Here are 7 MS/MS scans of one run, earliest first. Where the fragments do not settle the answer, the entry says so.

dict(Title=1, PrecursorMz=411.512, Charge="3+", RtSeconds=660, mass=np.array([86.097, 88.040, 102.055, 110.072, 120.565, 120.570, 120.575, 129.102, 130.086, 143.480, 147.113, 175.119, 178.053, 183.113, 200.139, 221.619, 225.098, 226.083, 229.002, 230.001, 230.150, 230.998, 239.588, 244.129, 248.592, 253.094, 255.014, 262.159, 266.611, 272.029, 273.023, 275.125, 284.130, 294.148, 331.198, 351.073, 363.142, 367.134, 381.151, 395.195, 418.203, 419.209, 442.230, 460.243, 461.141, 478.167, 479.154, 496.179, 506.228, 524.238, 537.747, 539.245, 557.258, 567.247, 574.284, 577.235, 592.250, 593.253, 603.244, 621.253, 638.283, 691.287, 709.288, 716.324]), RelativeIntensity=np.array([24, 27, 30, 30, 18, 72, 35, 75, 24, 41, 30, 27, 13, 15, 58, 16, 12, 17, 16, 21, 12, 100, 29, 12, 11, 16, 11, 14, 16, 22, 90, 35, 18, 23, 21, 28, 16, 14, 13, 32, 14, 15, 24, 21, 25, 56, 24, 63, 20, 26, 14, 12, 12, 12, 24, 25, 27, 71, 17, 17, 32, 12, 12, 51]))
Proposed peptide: (ac)-SNHDVNETM(ox)K
Match probability: 90%
Precursor neutral mass: 1231.514 Da
Fragment matches: 147.11 [y_1], 294.15 [y_2], 395.20 [y_3], 524.24 [y_4], 638.28 [y_5], 381.15 [b_3], 496.18 [b_4], 248.59 [b_4++], 709.29 [b_6], 129.10 [y_1-H2O], 130.09 [y_1-NH3], 230.15 [y_2-CH4SO], 331.20 [y_3-CH4SO], 460.24 [y_4-CH4SO], 506.23 [y_4-H2O], 574.28 [y_5-CH4SO], 621.25 [y_5-NH3], 226.08 [b_2-H2O], 363.14 [b_3-H2O], 478.17 [b_4-H2O], 479.15 [b_4-NH3], 239.59 [b_4-H2O++], 577.24 [b_5-H2O], 102.06 [a_1], 367.13 [NHD internal], 88.04 [Imm-D], 110.07 [Imm-H]

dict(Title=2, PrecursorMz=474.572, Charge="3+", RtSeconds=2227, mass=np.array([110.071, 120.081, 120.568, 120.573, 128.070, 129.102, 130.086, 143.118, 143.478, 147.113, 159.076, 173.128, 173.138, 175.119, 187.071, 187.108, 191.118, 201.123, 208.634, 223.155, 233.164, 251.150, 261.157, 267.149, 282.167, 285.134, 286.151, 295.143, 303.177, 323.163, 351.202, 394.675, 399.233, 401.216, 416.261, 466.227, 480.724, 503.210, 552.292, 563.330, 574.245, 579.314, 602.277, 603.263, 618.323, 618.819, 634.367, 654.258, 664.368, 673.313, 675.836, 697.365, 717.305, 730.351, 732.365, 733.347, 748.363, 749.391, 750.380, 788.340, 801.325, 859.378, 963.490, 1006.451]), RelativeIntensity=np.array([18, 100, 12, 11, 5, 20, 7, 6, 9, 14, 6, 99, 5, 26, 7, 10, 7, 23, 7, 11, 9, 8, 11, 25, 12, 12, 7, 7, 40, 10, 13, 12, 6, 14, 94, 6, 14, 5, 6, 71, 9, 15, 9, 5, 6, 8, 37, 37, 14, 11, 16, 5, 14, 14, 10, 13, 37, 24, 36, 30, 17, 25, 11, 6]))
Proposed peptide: ANSK(cm)DVDAFLQR
Match probability: 75%
Precursor neutral mass: 1420.694 Da
Fragment matches: 175.12 [y_1], 303.18 [y_2], 416.26 [y_3], 208.63 [y_3++], 563.33 [y_4], 282.17 [y_4++], 634.37 [y_5], 749.39 [y_6], 963.49 [y_8], 618.82 [y_10++], 675.84 [y_11++], 574.25 [b_5], 673.31 [b_6], 788.34 [b_7], 394.68 [b_7++], 859.38 [b_8], 1006.45 [b_9], 286.15 [y_2-NH3], 399.23 [y_3-NH3], 732.37 [y_6-NH3], 159.08 [DA-CO internal], 187.07 [DA internal], 503.21 [NSK(cm)D internal], 120.08 [Imm-F]

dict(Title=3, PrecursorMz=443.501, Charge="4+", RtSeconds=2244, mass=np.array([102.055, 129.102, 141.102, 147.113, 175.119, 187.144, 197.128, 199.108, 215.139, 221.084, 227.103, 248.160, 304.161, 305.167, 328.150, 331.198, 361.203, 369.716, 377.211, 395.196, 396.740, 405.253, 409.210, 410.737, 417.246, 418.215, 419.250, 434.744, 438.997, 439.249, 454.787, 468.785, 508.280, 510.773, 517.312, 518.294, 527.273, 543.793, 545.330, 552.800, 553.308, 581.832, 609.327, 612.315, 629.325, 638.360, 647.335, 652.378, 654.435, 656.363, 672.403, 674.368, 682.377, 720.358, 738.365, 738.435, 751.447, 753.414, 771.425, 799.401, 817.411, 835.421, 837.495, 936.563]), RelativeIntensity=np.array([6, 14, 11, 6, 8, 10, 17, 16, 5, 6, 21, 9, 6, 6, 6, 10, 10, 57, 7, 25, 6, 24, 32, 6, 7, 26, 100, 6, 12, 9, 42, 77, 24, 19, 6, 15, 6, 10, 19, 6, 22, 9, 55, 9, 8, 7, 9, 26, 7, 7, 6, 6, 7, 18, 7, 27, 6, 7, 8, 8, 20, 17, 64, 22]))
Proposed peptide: K(cam)IRPADVVPETIM(ox)TK
Match probability: 30%
Lower-ranked matches: (cam)-KIRPADVVPETIM(ox)TK (prob. 20%); KIRPAD(cam)VVPETIM(ox)TK (prob. 15%)
The doubt is over which residue is modified.
Precursor neutral mass: 1769.975 Da
Fragment matches, taking the likeliest candidate: 147.11 [y_1], 248.16 [y_2], 395.20 [y_3], 508.28 [y_4], 609.33 [y_5], 305.17 [y_5++], 738.37 [y_6], 835.42 [y_7], 418.22 [y_7++], 369.72 [b_6++], 837.50 [b_7], 419.25 [b_7++], 936.56 [b_8], 468.79 [b_8++], 517.31 [b_9++], 581.83 [b_10++], 129.10 [y_1-H2O], 331.20 [y_3-CH4SO], 545.33 [y_5-CH4SO], 674.37 [y_6-CH4SO], 720.36 [y_6-H2O], 771.43 [y_7-CH4SO], 817.41 [y_7-H2O], 409.21 [y_7-H2O++], 141.10 [b_2-H2O++], 361.20 [b_6-NH3++], 410.74 [b_7-NH3++], 753.41 [b_13-H2O++], 439.00 [precursor-H2O++++], 187.14 [TI-CO internal], 197.13 [VP internal], 199.11 [PE-CO internal], 215.14 [TI internal], 227.10 [PE internal], 328.15 [PET internal], 102.06 [Imm-E], 439.25 [precursor-H2O++++ M+1]

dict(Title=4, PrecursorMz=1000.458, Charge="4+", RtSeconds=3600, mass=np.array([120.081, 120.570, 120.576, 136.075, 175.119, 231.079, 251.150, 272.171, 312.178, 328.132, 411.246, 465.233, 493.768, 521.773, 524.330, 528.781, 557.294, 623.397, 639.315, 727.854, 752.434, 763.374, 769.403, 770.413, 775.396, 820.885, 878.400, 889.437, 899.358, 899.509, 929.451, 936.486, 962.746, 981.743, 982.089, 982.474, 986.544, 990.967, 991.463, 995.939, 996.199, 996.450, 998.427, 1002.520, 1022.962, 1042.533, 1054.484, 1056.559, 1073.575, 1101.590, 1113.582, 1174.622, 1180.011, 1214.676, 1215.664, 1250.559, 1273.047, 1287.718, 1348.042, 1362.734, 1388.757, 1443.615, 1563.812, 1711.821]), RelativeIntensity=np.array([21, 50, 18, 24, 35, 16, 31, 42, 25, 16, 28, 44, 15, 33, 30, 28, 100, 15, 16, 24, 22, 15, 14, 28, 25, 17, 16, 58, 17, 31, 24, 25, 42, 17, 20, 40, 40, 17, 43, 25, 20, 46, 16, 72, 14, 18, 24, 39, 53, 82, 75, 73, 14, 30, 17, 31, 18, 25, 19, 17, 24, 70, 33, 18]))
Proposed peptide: LHQNLH(cam)ELAPEDADDC(cam)QDC(cam)YETLTSSFEVIVHR
Match probability: 50%
Lower-ranked matches: LHQNLHE(cam)LAPEDADDC(cam)QDC(cam)YETLTSSFEVIVHR (prob. 20%)
The doubt is over which residue is modified.
Precursor neutral mass: 3997.803 Da
Fragment matches, taking the likeliest candidate: 175.12 [y_1], 312.18 [y_2], 411.25 [y_3], 524.33 [y_4], 623.40 [y_5], 752.43 [y_6], 899.51 [y_7], 986.54 [y_8], 493.77 [y_8++], 1073.58 [y_9], 1174.62 [y_10], 1287.72 [y_11], 1388.76 [y_12], 1180.01 [y_19++], 1273.05 [y_21++], 1443.62 [y_24++], 962.75 [y_24+++], 251.15 [b_2], 929.45 [b_7], 465.23 [b_7++], 1042.53 [b_8], 521.77 [b_8++], 1113.58 [b_9], 557.29 [b_9++], 727.85 [b_12++], 763.37 [b_13++], 820.89 [b_14++], 878.40 [b_15++], 1056.56 [y_9-NH3], 528.78 [y_9-NH3++], 1348.04 [b_22-NH3++], 995.94 [precursor-H2O++++], 996.20 [precursor-NH3++++], 120.08 [Imm-F], 136.08 [Imm-Y], 996.45 [precursor-NH3++++ M+1]

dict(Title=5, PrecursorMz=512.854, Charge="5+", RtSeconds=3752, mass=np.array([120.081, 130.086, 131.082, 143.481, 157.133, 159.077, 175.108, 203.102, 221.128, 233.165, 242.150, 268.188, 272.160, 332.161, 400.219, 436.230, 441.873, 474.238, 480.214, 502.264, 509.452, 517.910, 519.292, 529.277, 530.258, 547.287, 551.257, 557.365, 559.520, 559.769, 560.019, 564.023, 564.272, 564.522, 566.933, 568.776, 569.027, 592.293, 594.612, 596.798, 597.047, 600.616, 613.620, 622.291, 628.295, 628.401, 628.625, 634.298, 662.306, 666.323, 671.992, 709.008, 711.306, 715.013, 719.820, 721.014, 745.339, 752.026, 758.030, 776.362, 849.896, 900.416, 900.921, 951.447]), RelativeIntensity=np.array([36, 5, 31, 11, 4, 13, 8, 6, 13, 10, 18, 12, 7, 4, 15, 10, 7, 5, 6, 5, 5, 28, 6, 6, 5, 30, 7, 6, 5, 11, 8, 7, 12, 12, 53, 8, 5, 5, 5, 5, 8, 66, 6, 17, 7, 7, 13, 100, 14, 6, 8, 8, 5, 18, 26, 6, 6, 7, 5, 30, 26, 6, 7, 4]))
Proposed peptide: SAIQFLTTFLDNNRH(cam)GHDFNR
Match probability: 40%
Lower-ranked matches: SAIQFLTTFLDNNRHGH(cam)DFNR (prob. 30%)
The doubt is over which residue is modified.
Precursor neutral mass: 2559.234 Da
Fragment matches, taking the likeliest candidate: 436.23 [y_3], 551.26 [y_4], 745.34 [y_6], 662.31 [y_10++], 441.87 [y_10+++], 719.82 [y_11++], 480.21 [y_11+++], 776.36 [y_12++], 517.91 [y_12+++], 849.90 [y_13++], 566.93 [y_13+++], 900.42 [y_14++], 600.62 [y_14+++], 634.30 [y_15+++], 671.99 [y_16+++], 721.01 [y_17+++], 159.08 [b_2], 272.16 [b_3], 400.22 [b_4], 547.29 [b_5], 709.01 [b_18+++], 758.03 [b_19+++], 711.31 [y_11-NH3++], 529.28 [b_5-H2O], 530.26 [b_5-NH3], 131.08 [a_2], 519.29 [a_5], 509.45 [precursor-NH3^5], 175.11 [TT-CO internal], 203.10 [TT internal], 242.15 [IQ internal], 120.08 [Imm-F], 900.92 [y_14++ M+1]

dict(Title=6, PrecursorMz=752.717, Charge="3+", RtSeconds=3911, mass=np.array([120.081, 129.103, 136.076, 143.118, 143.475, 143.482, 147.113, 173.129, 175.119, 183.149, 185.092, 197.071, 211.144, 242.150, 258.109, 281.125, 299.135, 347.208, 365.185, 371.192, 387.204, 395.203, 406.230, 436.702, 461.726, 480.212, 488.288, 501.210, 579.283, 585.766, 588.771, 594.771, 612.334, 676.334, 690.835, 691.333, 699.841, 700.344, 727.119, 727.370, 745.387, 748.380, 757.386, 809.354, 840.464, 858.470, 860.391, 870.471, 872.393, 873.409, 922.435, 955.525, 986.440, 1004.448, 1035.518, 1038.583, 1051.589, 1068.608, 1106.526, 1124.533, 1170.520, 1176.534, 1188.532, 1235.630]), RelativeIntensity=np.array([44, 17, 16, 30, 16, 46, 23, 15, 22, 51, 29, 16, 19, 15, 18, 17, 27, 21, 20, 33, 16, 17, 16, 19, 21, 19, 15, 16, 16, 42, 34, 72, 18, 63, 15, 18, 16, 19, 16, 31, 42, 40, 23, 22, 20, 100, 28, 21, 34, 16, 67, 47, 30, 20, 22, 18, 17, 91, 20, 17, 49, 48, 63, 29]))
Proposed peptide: GLGFLQEIPIPS(fo)NWPVDAM(ox)K
Match probability: 55%
Precursor neutral mass: 2255.129 Da
Fragment matches: 147.11 [y_1], 365.19 [y_3], 480.21 [y_4], 579.28 [y_5], 676.33 [y_6], 1188.53 [y_10], 594.77 [y_10++], 699.84 [y_12++], 488.29 [b_5], 745.39 [b_7], 858.47 [b_8], 955.53 [b_9], 1068.61 [b_10], 129.10 [y_1-H2O], 612.33 [y_6-CH4SO], 1124.53 [y_10-CH4SO], 1170.52 [y_10-H2O], 585.77 [y_10-H2O++], 690.84 [y_12-H2O++], 691.33 [y_12-NH3++], 840.46 [b_8-H2O], 1051.59 [b_10-NH3], 143.12 [a_2], 183.15 [IP-CO internal], 211.14 [IP internal], 242.15 [LQ internal], 258.11 [QE internal], 371.19 [LQE internal], 120.08 [Imm-F], 700.34 [y_12++ M+1]

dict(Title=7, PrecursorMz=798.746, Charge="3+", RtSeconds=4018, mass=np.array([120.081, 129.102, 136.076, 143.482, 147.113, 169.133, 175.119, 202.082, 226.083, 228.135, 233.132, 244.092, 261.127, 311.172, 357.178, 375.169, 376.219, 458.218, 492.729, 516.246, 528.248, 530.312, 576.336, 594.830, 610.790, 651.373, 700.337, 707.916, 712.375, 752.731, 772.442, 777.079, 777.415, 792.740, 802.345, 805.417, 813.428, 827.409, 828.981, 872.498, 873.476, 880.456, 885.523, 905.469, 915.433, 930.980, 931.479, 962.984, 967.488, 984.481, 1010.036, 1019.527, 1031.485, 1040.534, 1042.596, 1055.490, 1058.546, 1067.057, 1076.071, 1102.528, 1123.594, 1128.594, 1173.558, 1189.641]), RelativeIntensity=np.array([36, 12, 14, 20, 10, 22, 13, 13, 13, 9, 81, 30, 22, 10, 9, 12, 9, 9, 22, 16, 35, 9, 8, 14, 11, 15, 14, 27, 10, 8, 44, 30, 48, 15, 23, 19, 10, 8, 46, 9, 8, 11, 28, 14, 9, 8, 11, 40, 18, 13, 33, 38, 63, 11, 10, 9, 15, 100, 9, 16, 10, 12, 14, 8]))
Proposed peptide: (ac)-SNILDSIC(cam)FIM(ox)GINKLDNIR
Match probability: 35%
Precursor neutral mass: 2393.216 Da
Fragment matches: 175.12 [y_1], 872.50 [y_7], 1042.60 [y_9], 1189.64 [y_10], 805.42 [y_13++], 905.47 [y_15++], 962.98 [y_16++], 1019.53 [y_17++], 1076.07 [y_18++], 244.09 [b_2], 357.18 [b_3], 873.48 [y_15-CH4SO++], 930.98 [y_16-CH4SO++], 1067.06 [y_18-H2O++], 226.08 [b_2-H2O], 777.42 [precursor-CH4SO+++], 792.74 [precursor-H2O+++], 120.08 [Imm-F], 931.48 [y_16-CH4SO++ M+1]

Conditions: The specimen is from Caenorhabditis elegans. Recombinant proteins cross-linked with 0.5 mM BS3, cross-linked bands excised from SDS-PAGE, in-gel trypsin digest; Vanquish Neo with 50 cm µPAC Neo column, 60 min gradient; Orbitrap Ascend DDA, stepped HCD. The sample: treatment: BS3 cross-linking; dose: 0.5 mM BS3; extract: in-gel trypsin digest of cross-linked bands. Proteins were cut into peptides with trypsin. MS/MS acquired on Orbitrap Ascend.